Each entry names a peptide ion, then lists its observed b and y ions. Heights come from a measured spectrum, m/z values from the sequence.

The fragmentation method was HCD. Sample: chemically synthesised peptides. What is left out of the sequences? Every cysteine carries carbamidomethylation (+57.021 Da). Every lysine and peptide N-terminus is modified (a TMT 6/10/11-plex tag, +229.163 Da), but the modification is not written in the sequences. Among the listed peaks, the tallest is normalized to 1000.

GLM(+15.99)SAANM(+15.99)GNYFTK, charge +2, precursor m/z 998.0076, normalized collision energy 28
m/z 958.520 intensité 1000 y6+
m/z 376.276 intensité 800 y1+
m/z 477.323 intensité 600 y2+
m/z 400.276 intensité 400 b2+
m/z 624.392 intensité 400 y3+
m/z 705.380 intensité 400 b5+
m/z 776.417 intensité 400 b6+
m/z 547.311 intensité 200 b3+
m/z 787.455 intensité 200 y4+
m/z 890.460 intensité 200 b7+

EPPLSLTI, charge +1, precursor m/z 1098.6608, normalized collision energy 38
m/z 359.213 intensité 1000 b1+
m/z 740.455 intensité 660 y7+
m/z 456.266 intensité 400 b2+
m/z 753.434 intensité 200 b5+
m/z 666.402 intensité 180 b4+
m/z 233.150 intensité 90 y2+
m/z 643.403 intensité 70 y6+
m/z 866.518 intensité 60 b6+
m/z 553.318 intensité 50 b3+
m/z 967.566 intensité 30 b7+

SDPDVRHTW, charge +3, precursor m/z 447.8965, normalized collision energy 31
m/z 432.229 intensité 1000 b2+
m/z 644.309 intensité 650 b4+
m/z 349.690 intensité 200 y5++
m/z 450.243 intensité 200 b6++
m/z 205.097 intensité 160 y1+
m/z 455.730 intensité 120 y7++
m/z 306.145 intensité 110 y2+
m/z 813.400 intensité 110 y6+
m/z 518.772 intensité 90 b7++
m/z 698.373 intensité 90 y5+
m/z 317.202 intensité 50 b1+
m/z 599.305 intensité 50 y4+
m/z 569.296 intensité 30 b8++
m/z 443.204 intensité 20 y3+
m/z 743.377 intensité 20 b5+
m/z 899.478 intensité 20 b6+
m/z 529.282 intensité 10 b3+
m/z 910.453 intensité 10 y7+

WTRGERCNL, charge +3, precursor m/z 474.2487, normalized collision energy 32
m/z 430.235 intensité 1000 b5++
m/z 337.203 intensité 958 b3++
m/z 416.250 intensité 660 b1+
m/z 508.285 intensité 617 b6++
m/z 748.341 intensité 596 y6+
m/z 517.297 intensité 489 b2+
m/z 132.102 intensité 426 y1+
m/z 588.301 intensité 362 b7++
m/z 562.277 intensité 341 y4+
m/z 503.248 intensité 277 y8++
m/z 365.714 intensité 106 b4++
m/z 452.725 intensité 106 y7++
m/z 246.145 intensité 85 y2+
m/z 406.175 intensité 85 y3+
m/z 691.319 intensité 85 y5+

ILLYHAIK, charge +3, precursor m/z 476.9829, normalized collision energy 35
m/z 560.397 intensité 1000 y3+
m/z 489.360 intensité 920 y2+
m/z 569.422 intensité 760 b3+
m/z 732.486 intensité 740 b4+
m/z 435.276 intensité 670 b5++
m/z 376.276 intensité 660 y1+
m/z 349.232 intensité 510 y4++
m/z 456.338 intensité 360 b2+
m/z 470.795 intensité 300 b6++
m/z 343.254 intensité 160 b1+
m/z 697.456 intensité 100 y4+
m/z 430.763 intensité 40 y5++
m/z 527.337 intensité 20 b7++
m/z 543.847 intensité 20 y7++
m/z 860.519 intensité 10 y5+
m/z 869.545 intensité 10 b5+

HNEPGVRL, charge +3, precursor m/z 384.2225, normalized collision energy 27
m/z 541.346 intensité 1000 y5+
m/z 241.140 intensité 580 b2++
m/z 367.229 intensité 450 b1+
m/z 305.661 intensité 440 b3++
m/z 271.176 intensité 380 y5++
m/z 444.293 intensité 320 y4+
m/z 481.272 intensité 240 b2+
m/z 610.315 intensité 140 b3+
m/z 184.118 intensité 60 b1++
m/z 354.187 intensité 30 b4++
m/z 387.271 intensité 30 y3+
m/z 670.388 intensité 30 y6+
m/z 288.203 intensité 20 y2+
m/z 382.698 intensité 10 b5++

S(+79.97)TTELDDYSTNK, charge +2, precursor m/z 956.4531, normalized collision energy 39
m/z 376.276 intensité 1000 y1+
m/z 490.319 intensité 590 y2+
m/z 956.489 intensité 580 y6+
m/z 841.462 intensité 560 y5+
m/z 678.398 intensité 510 y4+
m/z 591.366 intensité 390 y3+
m/z 397.169 intensité 280 b1+
m/z 1071.516 intensité 180 y7+
m/z 1184.600 intensité 120 y8+
m/z 1313.642 intensité 40 y9+
m/z 728.307 intensité 30 b4+